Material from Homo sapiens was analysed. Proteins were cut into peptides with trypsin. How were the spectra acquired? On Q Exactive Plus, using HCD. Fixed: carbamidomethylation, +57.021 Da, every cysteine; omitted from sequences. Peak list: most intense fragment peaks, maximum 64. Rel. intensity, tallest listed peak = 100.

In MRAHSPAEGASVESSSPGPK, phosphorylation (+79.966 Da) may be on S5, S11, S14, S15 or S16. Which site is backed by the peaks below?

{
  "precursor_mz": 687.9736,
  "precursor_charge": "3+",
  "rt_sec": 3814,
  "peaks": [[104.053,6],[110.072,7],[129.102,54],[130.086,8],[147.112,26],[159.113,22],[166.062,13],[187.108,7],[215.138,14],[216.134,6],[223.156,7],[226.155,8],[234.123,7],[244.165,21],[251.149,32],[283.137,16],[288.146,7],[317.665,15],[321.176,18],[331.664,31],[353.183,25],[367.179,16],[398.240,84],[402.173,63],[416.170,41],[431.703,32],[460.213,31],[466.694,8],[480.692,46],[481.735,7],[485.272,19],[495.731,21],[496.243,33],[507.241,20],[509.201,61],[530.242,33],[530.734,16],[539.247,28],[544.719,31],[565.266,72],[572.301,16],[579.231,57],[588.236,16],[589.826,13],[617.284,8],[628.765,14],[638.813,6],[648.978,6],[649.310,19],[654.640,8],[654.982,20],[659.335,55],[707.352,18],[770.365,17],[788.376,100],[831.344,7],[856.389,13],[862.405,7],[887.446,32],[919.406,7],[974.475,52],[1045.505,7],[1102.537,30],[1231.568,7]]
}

There is a fit between b8(2+) at 480.692, b9(2+) at 509.201 and y10 at 974.475 and S5, and none between b8(2+) at 480.692, b9(2+) at 509.201 and y10 at 974.475 and S11. Placement on S5 fits b9(2+) at 509.201, y7 at 659.335 and y8 at 788.376; placement on S14 does not. Take b9(2+) at 509.201, y7 at 659.335 and y8 at 788.376: this evidence fits S5 and not S15. The peptide is MRAHS[Phospho]PAEGASVESSSPGPK, with the modification on S5.

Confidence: confident, 99%
Annotation: 104.053 imm. M, 110.072 imm. H, 129.102 y1-H2O, 130.086 y1-NH3, 147.112 y1, 159.113 internal SV-CO, 187.108 internal SV, 226.155 y2-H2O, 244.165 y2, 283.137 b5-H3PO4(2+), 288.146 b2, 331.664 b6-H3PO4(2+), 367.179 b7-H3PO4(2+), 398.240 y4, 416.170 b7(2+), 431.703 b8-H3PO4(2+), 460.213 b9-H3PO4(2+), 480.692 b8(2+), 485.272 y5, 495.731 b10-H3PO4(2+), 496.243 b4, 509.201 b9(2+), 539.247 b11-H3PO4(2+), 544.719 b10(2+), 565.266 b5-H3PO4, 572.301 y6, 579.231 b11-H2O(2+), 588.236 b11(2+), 628.765 b12-H2O(2+), 659.335 y7, 770.365 y8-H2O, 788.376 y8, 862.405 b8-H3PO4, 887.446 y9, 974.475 y10, 1045.505 y11, 1102.537 y12, 1231.568 y13